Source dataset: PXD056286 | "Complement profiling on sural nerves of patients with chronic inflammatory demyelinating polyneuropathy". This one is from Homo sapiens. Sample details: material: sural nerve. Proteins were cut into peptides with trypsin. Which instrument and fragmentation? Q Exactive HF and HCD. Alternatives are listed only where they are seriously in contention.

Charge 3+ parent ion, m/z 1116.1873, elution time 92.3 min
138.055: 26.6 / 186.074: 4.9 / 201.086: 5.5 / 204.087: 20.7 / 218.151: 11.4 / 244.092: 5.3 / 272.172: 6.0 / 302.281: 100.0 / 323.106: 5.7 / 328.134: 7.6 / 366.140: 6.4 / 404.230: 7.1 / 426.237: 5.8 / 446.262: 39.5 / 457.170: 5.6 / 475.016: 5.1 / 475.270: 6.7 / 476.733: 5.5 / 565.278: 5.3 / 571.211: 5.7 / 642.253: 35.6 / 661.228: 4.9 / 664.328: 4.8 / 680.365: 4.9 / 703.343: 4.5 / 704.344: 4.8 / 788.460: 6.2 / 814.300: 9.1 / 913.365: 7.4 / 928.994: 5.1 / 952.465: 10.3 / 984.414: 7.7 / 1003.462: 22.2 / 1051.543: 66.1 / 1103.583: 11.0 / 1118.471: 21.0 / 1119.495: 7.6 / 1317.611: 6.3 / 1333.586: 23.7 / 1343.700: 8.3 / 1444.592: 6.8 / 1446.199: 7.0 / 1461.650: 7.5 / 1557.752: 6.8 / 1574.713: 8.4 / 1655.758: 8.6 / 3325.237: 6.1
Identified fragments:
218.151	y2
244.092	int(AGD)
328.134	b3
404.230	y3
457.170	b4
475.270	y4
571.211	b5
642.253	b6
814.300	b8
913.365	b9
984.414	b10
1003.462	y9
1118.471	y10
1333.586	y12
1444.592	y13-NH3
1461.650	y13
1574.713	y14
1655.758	b16-H2O
Interpretation: C(+39.99)LAENAGDVAFVKDVTVLQNTDGNNNEAWAK [70%]
Precursor neutral mass: 3345.540 Da